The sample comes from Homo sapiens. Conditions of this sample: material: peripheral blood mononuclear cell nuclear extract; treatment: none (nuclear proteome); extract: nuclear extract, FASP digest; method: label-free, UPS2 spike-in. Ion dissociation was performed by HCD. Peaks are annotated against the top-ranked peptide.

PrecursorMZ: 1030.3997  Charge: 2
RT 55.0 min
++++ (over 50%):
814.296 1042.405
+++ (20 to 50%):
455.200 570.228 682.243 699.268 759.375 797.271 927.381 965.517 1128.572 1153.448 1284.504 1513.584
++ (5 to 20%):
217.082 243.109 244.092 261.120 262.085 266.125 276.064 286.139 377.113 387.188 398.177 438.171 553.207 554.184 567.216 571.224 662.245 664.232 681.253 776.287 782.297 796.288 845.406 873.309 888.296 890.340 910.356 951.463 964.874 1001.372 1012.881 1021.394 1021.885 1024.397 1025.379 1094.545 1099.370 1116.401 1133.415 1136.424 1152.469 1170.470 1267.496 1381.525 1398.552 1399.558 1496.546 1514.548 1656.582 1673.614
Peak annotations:
261.120,y2 +QN
398.177,y3 +H
455.200,y4 +G
570.228,y5 +D
699.268,y6 +E
814.296,y7 +D
927.381,y8 +I
1042.405,y9 +D
1170.470,y10 +Q
1284.504,y11 +N
1398.552,y12 +N
1513.584,y13 +D
1673.614,y14 +C[Carbamidomethyl]
286.139,b3 +IGD
387.188,b4 +T
662.245,b6 +C[Carbamidomethyl]D
776.287,b7 +N
1133.415,b10 +NQD
243.109,y2-H2O
244.092,y2-NH3
438.171,y4-NH3
681.253,y6-H2O
682.243,y6-NH3
796.288,y7-H2O
797.271,y7-NH3
910.356,y8-NH3
1024.397,y9-H2O
1025.379,y9-NH3
1153.448,y10-NH3
1381.525,y12-NH3
1496.546,y13-NH3
1656.582,y14-NH3
873.309,b8-NH3
1001.372,b9-NH3
1021.394,p-H2O++
1021.885,p-NH3++
217.082,internal-DT
262.085,internal-TC[Carbamidomethyl]
266.125,internal-HQ
276.064,internal-C[Carbamidomethyl]D
377.113,internal-DTC[Carbamidomethyl]
1399.558,y12 iso1
Peptide matches:
  IGDTC[Carbamidomethyl]DNNQDIDEDGHQN (prob. 99%)
Mods: carbamidomethylation on C5
Elemental formula: C78H118N26O38S
Calculated monoisotopic mass: 2058.7821 Da
Intensity explained: 75%
Organism: Homo sapiens
Order taken from the database: I1-D3, Q17-N18